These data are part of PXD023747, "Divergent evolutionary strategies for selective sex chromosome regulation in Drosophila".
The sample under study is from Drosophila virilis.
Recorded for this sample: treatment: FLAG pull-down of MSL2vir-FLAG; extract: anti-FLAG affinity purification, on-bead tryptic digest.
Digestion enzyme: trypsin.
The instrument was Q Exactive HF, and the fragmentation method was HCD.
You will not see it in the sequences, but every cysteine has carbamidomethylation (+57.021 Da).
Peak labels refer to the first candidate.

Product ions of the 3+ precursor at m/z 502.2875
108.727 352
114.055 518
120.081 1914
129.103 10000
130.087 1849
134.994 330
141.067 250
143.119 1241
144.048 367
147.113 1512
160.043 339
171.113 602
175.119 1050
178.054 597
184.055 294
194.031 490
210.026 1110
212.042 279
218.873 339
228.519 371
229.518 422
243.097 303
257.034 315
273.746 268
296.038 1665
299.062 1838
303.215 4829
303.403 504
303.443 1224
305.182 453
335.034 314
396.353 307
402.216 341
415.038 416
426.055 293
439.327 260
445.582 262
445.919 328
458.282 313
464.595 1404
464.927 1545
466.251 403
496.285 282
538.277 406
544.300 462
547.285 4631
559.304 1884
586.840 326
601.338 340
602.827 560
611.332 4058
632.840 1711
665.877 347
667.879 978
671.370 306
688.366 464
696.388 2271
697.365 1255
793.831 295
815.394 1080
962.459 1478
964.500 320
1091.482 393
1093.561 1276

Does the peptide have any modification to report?
Nope.

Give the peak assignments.
147.113 is y1 | 305.182 is y3 | 1093.561 is y10 | 547.285 is y10(2+) | 611.332 is y11(2+) | 667.879 is y12(2+) | 696.388 is y13(2+) | 464.595 is y13(3+) | 171.113 is b2 | 544.300 is b10(2+) | 129.103 is y1-18 | 130.087 is y1-17 | 538.277 is y10-18(2+) | 602.827 is y11-17(2+) | 671.370 is b13-17(2+) | 143.119 is a2 | 496.285 is precursor-18(3+) | 120.081 is imm F | 464.927 is y13(3+) M+1

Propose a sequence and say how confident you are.
LGLKGEADRFIGTK, 0.99